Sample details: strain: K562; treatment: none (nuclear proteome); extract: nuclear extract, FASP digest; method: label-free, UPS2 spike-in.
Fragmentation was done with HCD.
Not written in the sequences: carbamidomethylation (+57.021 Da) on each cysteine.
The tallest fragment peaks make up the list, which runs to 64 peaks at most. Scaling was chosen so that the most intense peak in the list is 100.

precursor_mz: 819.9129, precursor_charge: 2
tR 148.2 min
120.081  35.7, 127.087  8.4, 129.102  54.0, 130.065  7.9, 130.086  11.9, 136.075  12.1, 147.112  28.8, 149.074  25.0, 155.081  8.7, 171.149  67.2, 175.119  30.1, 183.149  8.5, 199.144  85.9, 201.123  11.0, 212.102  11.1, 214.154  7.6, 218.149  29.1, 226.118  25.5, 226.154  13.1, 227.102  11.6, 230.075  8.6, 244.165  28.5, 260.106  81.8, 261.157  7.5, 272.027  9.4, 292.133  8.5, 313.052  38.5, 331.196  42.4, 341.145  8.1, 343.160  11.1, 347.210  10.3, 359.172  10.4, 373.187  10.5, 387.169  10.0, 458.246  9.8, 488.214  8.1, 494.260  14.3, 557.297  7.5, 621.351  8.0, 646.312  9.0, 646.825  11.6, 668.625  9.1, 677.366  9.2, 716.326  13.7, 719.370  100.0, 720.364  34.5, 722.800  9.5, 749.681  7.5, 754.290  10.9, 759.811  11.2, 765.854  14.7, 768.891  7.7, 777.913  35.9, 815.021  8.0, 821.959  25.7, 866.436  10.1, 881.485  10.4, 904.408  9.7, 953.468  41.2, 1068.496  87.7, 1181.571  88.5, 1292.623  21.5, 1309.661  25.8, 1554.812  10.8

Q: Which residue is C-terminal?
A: Lysine, symbol K.

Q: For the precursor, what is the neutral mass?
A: 1637.811 Da, found by subtracting 1.00728 from the m/z and multiplying the difference by 2.

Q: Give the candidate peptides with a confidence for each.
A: VVMQIDSFPQYSPK
Reliability: firm, 99%

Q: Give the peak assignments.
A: 147.112 y1, 244.165 y2, 331.196 y3, 494.260 y4, 719.370 y6, 866.436 y7, 953.468 y8, 1068.496 y9, 1181.571 y10, 199.144 b2, 458.246 b4, 129.102 y1-H2O, 130.086 y1-NH3, 226.154 y2-H2O, 1292.623 y11-NH3, 646.312 y11-H2O(2+), 171.149 a2, 226.118 internal PQ, 260.106 internal MQ, 359.172 internal VMQ, 373.187 internal MQI, 488.214 internal MQID, 120.081 immonium F, 136.075 immonium Y

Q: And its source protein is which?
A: DNA-dependent protein kinase catalytic subunit (PRKDC, P78527), residues 439 to 452.